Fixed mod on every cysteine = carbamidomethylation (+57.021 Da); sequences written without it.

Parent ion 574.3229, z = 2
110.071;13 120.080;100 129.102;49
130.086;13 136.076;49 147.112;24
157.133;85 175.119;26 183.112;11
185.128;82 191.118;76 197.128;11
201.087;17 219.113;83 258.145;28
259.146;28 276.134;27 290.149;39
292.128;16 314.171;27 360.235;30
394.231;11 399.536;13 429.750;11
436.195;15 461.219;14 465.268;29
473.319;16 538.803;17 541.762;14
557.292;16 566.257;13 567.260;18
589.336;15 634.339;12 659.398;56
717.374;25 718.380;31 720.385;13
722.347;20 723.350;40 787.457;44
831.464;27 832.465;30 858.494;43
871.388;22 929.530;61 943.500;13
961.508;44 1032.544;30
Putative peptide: AFAAQWLGKR, probability 0.99
Modifications: none
Chemical formula: C54H82N16O12
Calculated mass: 1146.6298 Da
Precursor error: +1.2 ppm
Bond coverage: 8 of 9
Observed mass: 1146.631 Da
Stretches of unproven order: G8-K9
Fragment annotation: Imm-F at 120.080, y1 at 175.119, a2 at 191.118, b2 at 219.113, b3 at 290.149, y3 at 360.235, y6++ at 394.231, y7++ at 429.750, y8++ at 465.268, y4 at 473.319, y9++ at 538.803, y5 at 659.398, y6 at 787.457, y7 at 858.494, y8 at 929.530

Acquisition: Metaproteomic analysis of biological traces recovered from historical garments to identify proteins from humans, microbes and other organisms. Thirteen textile samples were analysed. Sample details: material: biological traces on historical clothing; extract: SDS-PAGE single band, trypsin digest. Enzymatic digestion was performed using trypsin. Acquisition was done on Orbitrap Astral.